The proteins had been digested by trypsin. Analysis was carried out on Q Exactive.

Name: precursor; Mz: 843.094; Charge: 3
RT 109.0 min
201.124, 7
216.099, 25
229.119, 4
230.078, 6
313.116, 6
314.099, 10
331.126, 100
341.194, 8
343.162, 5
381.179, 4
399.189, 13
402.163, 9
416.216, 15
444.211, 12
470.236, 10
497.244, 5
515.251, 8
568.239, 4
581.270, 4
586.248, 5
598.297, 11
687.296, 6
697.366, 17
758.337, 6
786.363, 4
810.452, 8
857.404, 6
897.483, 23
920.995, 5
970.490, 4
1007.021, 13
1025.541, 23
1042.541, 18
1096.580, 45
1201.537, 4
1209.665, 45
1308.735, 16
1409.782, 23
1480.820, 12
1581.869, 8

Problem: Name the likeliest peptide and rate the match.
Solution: TNDIAGDGTTTATVLAQSIVQEGHK (prob. 99%)

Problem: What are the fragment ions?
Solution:
201.124 int(TV)
216.099 b2
229.119 int(DI)
230.078 int(ND)
313.116 b3-H2O
314.099 b3-NH3
331.126 b3
341.194 y3
343.162 int(NDI)
416.216 a4
444.211 b4
470.236 y4
515.251 b5
581.270 y5-NH3
598.297 y5
687.296 b7
697.366 y6
810.452 y7
897.483 y8
920.995 y18²⁺
1007.021 y20²⁺
1025.541 y9
1042.541 y21²⁺
1096.580 y10
1201.537 b13-H2O
1209.665 y11
1308.735 y12
1409.782 y13
1480.820 y14
1581.869 y15

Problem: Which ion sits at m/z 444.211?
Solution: What appears at m/z 444.211 is b4, namely the first 4 residues (TNDI), charge 1+.